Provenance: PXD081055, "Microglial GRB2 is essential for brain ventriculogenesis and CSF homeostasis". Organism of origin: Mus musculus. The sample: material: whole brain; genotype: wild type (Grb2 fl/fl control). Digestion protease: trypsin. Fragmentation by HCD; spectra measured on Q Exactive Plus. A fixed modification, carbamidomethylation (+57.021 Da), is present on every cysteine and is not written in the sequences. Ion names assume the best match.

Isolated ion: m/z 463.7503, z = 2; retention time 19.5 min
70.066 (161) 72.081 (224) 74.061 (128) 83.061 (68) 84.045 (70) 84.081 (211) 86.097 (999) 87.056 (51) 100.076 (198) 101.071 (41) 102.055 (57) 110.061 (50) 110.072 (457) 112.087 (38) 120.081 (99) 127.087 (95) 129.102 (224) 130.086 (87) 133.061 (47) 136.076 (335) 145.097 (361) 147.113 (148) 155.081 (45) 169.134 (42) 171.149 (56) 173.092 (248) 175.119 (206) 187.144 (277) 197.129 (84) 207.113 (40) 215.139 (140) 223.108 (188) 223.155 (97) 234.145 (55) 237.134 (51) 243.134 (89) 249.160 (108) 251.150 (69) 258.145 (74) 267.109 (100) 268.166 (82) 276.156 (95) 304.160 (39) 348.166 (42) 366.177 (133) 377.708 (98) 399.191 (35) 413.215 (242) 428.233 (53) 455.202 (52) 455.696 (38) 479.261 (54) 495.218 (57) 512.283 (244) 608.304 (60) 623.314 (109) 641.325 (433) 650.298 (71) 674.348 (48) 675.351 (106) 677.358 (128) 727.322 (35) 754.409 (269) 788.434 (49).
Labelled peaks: immonium V (72.08), immonium T (74.06), immonium E-H2O (84.05), immonium K-NH3 (84.08), immonium L/I (86.10), immonium E (102.06), immonium H (110.07), y1-H2O (129.10), y1-NH3 (130.09), a2 (145.10), y1 (147.11), b2-H2O (155.08), b2 (173.09), int TI-CO (187.14), int TI-H2O (197.13), int TI (215.14), int VH (237.13), int IE (243.13), y2-H2O (258.15), int HE (267.11), b3-H2O (268.17), y2 (276.16), int EVH-H2O (348.17), int EVH (366.18), y6^2 (377.71), y3 (413.22), y7^2 (428.23), int IEVH (479.26), int EVHE (495.22), y4 (512.28), y5-H2O (623.31), y5 (641.33), y6 (754.41)
Peptide call: ATIEVHEK
Estimated probability: 99%
Modifications: none
Elemental formula: C40H67N11O14
Intensity explained: 69%
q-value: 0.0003
Taxon: Mus musculus
Residues whose order the peaks leave open: none